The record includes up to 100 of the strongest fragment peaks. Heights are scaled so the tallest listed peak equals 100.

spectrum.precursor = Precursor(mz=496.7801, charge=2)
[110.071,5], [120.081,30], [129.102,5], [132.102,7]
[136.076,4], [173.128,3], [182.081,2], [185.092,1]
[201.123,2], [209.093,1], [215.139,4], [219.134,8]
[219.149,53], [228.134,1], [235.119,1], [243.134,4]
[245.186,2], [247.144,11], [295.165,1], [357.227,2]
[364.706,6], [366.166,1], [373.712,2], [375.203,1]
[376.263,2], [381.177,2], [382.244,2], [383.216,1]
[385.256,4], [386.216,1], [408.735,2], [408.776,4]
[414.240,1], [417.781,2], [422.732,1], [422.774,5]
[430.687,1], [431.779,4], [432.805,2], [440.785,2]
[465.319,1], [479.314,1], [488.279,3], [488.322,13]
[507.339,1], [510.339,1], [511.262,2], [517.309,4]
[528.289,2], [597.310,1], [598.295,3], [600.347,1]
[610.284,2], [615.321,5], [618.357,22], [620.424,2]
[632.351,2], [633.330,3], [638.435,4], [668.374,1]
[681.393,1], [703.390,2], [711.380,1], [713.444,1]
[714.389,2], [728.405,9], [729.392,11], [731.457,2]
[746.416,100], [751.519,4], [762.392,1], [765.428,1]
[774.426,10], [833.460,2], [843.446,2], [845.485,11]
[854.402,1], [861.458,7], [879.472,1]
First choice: FVQTRAASI, 99%
Calculated monoisotopic mass: 991.5451 Da | Error: +0.6 ppm | Explained intensity: 71% | Backbone bonds with an ion: 8 of 8 | Precursor neutral mass: 991.546 Da
Fragment assignments:
120.081,imm(F)
132.102,y1
201.123,y2-H2O
219.134,y2
219.149,a2
228.134,internal-VQ
247.144,b2
364.706,y7-H2O^2
373.712,y7^2
375.203,b3
386.216,internal-QTR
414.240,y8-H2O^2
517.309,y5
600.347,y6-H2O
615.321,b5-NH3
618.357,y6
632.351,b5
703.390,b6
728.405,y7-H2O
729.392,y7-NH3
746.416,y7
774.426,b7
833.460,a8
843.446,b8-H2O
845.485,y8
861.458,b8

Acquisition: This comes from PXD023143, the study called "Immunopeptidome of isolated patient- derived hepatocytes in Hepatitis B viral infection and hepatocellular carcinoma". Sample: Homo sapiens. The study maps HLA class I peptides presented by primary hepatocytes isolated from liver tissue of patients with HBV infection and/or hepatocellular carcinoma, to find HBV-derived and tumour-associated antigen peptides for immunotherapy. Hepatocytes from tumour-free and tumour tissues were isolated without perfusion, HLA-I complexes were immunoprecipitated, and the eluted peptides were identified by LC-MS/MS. Experimental condition: extract: HLA-I bound peptides (immunoprecipitation). Sample preparation did not include digestion with a protease. Acquisition: HCD on Orbitrap Fusion Lumos.